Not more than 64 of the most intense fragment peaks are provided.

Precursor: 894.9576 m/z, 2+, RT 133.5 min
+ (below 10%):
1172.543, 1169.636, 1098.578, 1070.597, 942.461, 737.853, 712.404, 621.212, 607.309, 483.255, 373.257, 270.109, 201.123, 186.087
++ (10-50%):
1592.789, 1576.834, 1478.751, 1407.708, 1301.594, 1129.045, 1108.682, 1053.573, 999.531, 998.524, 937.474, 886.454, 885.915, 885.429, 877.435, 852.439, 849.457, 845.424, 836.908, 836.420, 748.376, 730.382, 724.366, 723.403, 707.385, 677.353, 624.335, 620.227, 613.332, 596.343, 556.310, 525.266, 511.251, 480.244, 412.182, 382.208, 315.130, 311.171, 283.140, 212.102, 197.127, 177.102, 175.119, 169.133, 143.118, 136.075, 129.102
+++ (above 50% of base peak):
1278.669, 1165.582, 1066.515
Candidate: VPNAEIVETENGYVVR
Est. probability: 99%
Molecular formula: C78H125N21O27
Calculated monoisotopic mass: 1787.9054 Da
Mass error: -2.6 ppm
Explained intensity: 65%
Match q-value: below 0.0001
Peaks accounted for: 175.119 is y1; 373.257 is y3; 707.385 is y6; 836.420 is y7; 937.474 is y8; 1066.515 is y9; 1165.582 is y10; 1278.669 is y11; 1407.708 is y12; 1478.751 is y13; 1592.789 is y14; 845.424 is y15^2; 197.127 is b2; 311.171 is b3; 382.208 is b4; 511.251 is b5; 624.335 is b6; 723.403 is b7; 852.439 is b8; 836.908 is y15-17^2; 607.309 is b6-17; 169.133 is a2; 483.255 is a5; 596.343 is a6; 886.454 is precursor-17^2; 186.087 is internal-NA; 212.102 is internal-PN; 283.140 is internal-PNA; 315.130 is internal-NAE; 412.182 is internal-PNAE; 525.266 is internal-PNAEI; 136.075 is imm(Y)

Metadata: Sample details: organism: Synechococcus; treatment: cyanophage infection. The sample was digested using trypsin. Acquired on Q Exactive with HCD.